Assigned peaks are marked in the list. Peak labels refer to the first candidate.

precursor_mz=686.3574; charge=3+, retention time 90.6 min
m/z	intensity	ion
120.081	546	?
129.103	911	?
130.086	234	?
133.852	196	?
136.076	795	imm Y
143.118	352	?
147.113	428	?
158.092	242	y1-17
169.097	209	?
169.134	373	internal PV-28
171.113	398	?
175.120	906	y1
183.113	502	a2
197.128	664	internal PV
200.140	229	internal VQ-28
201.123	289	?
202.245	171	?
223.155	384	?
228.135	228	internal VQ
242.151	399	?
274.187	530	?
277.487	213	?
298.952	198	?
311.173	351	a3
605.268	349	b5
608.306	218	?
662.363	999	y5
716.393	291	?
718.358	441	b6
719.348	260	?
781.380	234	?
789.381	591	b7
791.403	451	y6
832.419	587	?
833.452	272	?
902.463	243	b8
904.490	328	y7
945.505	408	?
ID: [-17.0265]-QVQHELALHNIEPVQYR - secure
Modified residues: cyclisation to pyroglutamate on the N-terminus; Elemental formula: C92H141N27O27; Calculated mass: 2056.0490 Da; Precursor error: +0.7 ppm; Share of listed intensity explained: 50%; Backbone bonds with an ion: 8 of 16; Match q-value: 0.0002; From protein: Ribosomal RNA small subunit methyltransferase G (gidB, B4F0D9); Protein's organism: Proteus mirabilis; Residues whose order the peaks leave open: Q1-E5, H9-N10, P13-Y16

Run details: The study covers Candida albicans and Proteus mirabilis HI4320. Experimental condition: strain: HI4320; medium: KBM cell culture medium; treatment: none (unconditioned medium); time: 5 h. Proteins were subjected to digestion with trypsin. Spectra from Q Exactive HF.